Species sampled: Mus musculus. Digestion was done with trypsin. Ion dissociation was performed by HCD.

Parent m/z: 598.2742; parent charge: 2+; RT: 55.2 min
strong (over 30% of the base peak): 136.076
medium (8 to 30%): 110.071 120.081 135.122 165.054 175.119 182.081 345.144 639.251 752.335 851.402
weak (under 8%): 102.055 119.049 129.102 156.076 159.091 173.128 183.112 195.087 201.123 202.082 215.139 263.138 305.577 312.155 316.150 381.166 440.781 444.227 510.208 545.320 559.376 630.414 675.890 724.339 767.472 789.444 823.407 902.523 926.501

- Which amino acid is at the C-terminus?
  Tyrosine [Y].

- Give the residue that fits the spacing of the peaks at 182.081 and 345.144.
  The spacing comes out at 163.063. That corresponds to tyrosine (Y), residue mass 163.063.

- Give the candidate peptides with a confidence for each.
  HGWEELVYY
P(correct): 99%

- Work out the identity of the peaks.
  y1 = 182.081 | y2 = 345.144 | b2 = 195.087 | b3 = 381.166 | b4 = 510.208 | b5 = 639.251 | b6 = 752.335 | b7 = 851.402 | a6 = 724.339 | a7 = 823.407 | VY internal = 263.138 | Imm-E = 102.055 | Imm-H = 110.071 | Imm-Y = 136.076 | Imm-W = 159.091

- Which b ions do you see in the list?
  b2, b3, b4, b5, b6 and b7.

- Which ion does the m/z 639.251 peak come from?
  The ion b5 gives the peak at m/z 639.251; it corresponds to the first 5 residues (HGWEE), charge 1+.

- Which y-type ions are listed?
  y1 and y2.

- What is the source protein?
  Protein NipSnap homolog 2 (Nipsnap2, O55126), residues 251 to 259.